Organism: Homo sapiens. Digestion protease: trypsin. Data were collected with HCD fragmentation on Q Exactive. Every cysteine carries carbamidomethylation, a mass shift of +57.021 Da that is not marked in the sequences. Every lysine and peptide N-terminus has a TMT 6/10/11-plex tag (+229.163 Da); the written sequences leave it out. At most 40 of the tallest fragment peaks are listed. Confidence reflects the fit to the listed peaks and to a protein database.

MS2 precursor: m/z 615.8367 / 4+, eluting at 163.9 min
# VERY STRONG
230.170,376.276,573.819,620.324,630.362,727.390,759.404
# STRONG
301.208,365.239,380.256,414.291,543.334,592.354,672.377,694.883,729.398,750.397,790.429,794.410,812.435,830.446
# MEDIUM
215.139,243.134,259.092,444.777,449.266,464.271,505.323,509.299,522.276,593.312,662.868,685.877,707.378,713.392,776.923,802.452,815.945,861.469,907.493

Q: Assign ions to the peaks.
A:
376.28	y1
380.26	y4++
444.78	y5++
509.30	y6++
573.82	y7++
630.36	y8++
694.88	y9++
759.40	y10++
815.95	y11++
301.21	b1
414.29	b2
543.33	b3
672.38	b4
729.40	b5
830.45	b6
685.88	y9-H2O++
750.40	y10-H2O++
812.44	b6-H2O
802.45	a6
215.14	internal-TL
243.13	internal-IE
259.09	internal-EE
230.17	whole tag

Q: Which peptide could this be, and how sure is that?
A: {"AIEEGTLEEIEEEVRQK": "confident"}

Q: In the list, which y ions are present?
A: y1, y4, y5, y6, y7, y8, y9, y10 and y11.

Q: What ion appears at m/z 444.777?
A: The signal at m/z 444.777 corresponds to y5++, namely the last 5 residues (EVRQK), charge 2+.